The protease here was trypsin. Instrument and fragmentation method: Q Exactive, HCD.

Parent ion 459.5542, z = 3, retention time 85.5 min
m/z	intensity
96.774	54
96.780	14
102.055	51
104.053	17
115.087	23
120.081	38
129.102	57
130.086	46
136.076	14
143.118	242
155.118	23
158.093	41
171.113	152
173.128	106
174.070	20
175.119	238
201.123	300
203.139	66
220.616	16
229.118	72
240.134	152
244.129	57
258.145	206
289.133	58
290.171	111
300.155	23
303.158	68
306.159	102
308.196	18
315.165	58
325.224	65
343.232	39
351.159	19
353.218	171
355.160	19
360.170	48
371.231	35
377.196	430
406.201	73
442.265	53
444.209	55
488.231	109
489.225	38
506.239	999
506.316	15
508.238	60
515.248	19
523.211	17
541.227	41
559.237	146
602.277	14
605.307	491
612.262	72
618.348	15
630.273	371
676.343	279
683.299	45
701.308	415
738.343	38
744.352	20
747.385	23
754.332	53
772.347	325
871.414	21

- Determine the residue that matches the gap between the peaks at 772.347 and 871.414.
  With a residue mass of 99.068, valine (V) matches the gap of 99.067.

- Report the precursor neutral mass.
  Computed: 1375.641 Da. Method: (m/z − 1.00728) × 3.

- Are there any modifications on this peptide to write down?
  No modification to report.

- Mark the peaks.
  y1 +R: 175.119
y2 +M: 306.159
y3 +A: 377.196
y4 +E: 506.239
y5 +V: 605.307
y5++: 303.158
y6 +A: 676.343
y7 +A: 747.385
b2 +KD: 244.129
b4 +EA: 444.209
b5 +D: 559.237
b6 +A: 630.273
b7 +A: 701.308
b7++: 351.159
b8 +A: 772.347
b9 +V: 871.414
y1-NH3: 158.093
y2-NH3: 289.133
y3-NH3: 360.170
y4-H2O: 488.231
b3-H2O: 355.160
b5-H2O: 541.227
b6-H2O: 612.262
b7-H2O: 683.299
b8-H2O: 754.332
a6: 602.277
a8: 744.352
internal-AV-CO: 143.118
internal-AV: 171.113
internal-VE-CO: 201.123
internal-VE: 229.118
internal-AVE: 300.155
immonium E: 102.055
immonium M: 104.053
y4-H2O isotope: 489.225

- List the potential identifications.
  {"KDEADAAAVEAMR": 0.99}

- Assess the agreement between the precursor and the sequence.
  Expected m/z 459.5540; deviation +0.4 ppm.

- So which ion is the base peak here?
  m/z 506.239 is assigned as y4, that is, the last 4 residues (EAMR), charge 1+.

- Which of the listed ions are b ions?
  b2, b4, b5, b6, b7, b8 and b9.